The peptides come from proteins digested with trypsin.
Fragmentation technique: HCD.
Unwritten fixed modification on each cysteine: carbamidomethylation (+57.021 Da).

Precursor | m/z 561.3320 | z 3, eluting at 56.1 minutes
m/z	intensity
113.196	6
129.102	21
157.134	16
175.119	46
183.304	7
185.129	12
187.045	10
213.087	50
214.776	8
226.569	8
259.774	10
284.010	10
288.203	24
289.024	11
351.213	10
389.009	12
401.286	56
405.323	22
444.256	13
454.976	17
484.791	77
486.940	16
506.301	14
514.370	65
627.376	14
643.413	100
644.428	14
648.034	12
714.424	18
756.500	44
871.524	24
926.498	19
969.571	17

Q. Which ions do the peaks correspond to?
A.
- y5, 643.413
- y8(2+), 484.791
- y4, 514.370
- y3, 401.286
- internal PD, 213.087
- y1, 175.119
- y6, 756.500
- y7, 871.524
- y2, 288.203
- b10, 926.498
- a2, 157.134
- b7, 627.376
- b2, 185.129

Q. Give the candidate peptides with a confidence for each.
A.
1. ALKGLGSSPDLELLLR (0.99)